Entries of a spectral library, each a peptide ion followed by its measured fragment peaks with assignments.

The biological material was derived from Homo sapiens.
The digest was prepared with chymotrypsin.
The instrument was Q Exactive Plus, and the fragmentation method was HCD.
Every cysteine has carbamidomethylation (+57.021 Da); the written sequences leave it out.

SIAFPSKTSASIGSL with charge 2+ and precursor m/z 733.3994
110.071: 7
120.081: 24 (F immonium)
129.102: 14
132.102: 18 (y1)
136.076: 7
145.061: 12 (int. GS)
171.112: 5 (int. IG)
173.128: 69 (a2)
191.117: 15
201.123: 79 (b2)
210.025: 7
219.133: 22 (y2)
237.087: 5
242.150: 7
258.145: 12 (y3-H2O)
272.160: 100 (b3)
276.155: 8 (y3)
313.186: 12 (int. PSK)
374.207: 6
391.233: 12 (a4)
419.227: 8 (b4)
515.282: 6 (y11-H2O++)
524.287: 18 (y11++)
572.303: 11 (int. PSKTSA)
641.325: 7
659.335: 15 (b14-NH3++)
754.406: 9
772.419: 23
817.457: 10
829.441: 16
898.461: 5
916.472: 13
919.486: 5 (b9)
950.511: 5 (y10)
1029.557: 12 (y11-H2O)
1047.565: 84 (y11)
1059.537: 6 (b11-H2O)
1077.548: 7 (b11)
1194.634: 9 (y12)
1265.669: 8 (y13)
Assignment confidence: near certain

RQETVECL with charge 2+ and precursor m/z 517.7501
102.055: 10 (E immonium)
110.071: 6
116.017: 5
129.066: 11
129.102: 8
132.102: 23 (y1)
133.043: 49 (C(cam) immonium)
136.076: 6
147.076: 4
159.076: 7
167.019: 3
181.061: 3
201.123: 4 (int. TV)
229.099: 7
230.084: 4
244.074: 6
246.127: 7
249.127: 3 (b4-H2O++)
272.069: 15 (int. EC-H2O)
274.122: 15 (y2-H2O)
275.103: 10
285.166: 3 (b2)
290.080: 6 (int. EC)
292.132: 42 (y2)
298.660: 4 (b5-H2O++)
414.209: 6 (b3)
497.248: 5 (b4-H2O)
515.255: 20 (b4)
542.304: 3
570.301: 5
586.330: 18 (a5)
596.312: 3 (b5-H2O)
614.325: 46 (b5)
715.371: 23 (a6)
726.347: 4 (b6-NH3)
743.366: 100 (b6)
794.362: 4
812.388: 12
875.403: 11 (a7)
903.395: 19 (b7)
Assignment confidence: near certain

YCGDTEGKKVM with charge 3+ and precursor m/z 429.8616
102.055: 5 (E immonium)
104.053: 6 (M immonium)
110.071: 6
119.049: 6
120.081: 5
127.050: 4
129.102: 19
133.032: 3
133.043: 6 (C(cam) immonium)
136.076: 100 (Y immonium)
147.044: 7
150.058: 12 (y1)
181.097: 21
186.124: 5 (int. GK)
189.087: 5 (int. DT-CO)
207.113: 4
217.082: 3 (int. DT)
218.059: 4 (int. CG)
249.127: 4 (y2)
281.672: 5 (y5++)
296.106: 3 (a2)
307.074: 3
314.218: 2 (int. GKK)
324.101: 5 (b2)
333.086: 7 (int. CGD)
377.222: 4 (y3)
396.718: 7 (y7++)
413.286: 5 (int. GKKV)
474.234: 5
479.226: 3
482.741: 13 (y9++)
488.229: 7
540.595: 3
553.749: 3 (y10-H2O++)
554.246: 4 (y10-NH3++)
562.338: 6 (y5)
562.756: 13 (y10++)
691.380: 2 (y6)
716.354: 2
815.425: 4
Assignment confidence: near certain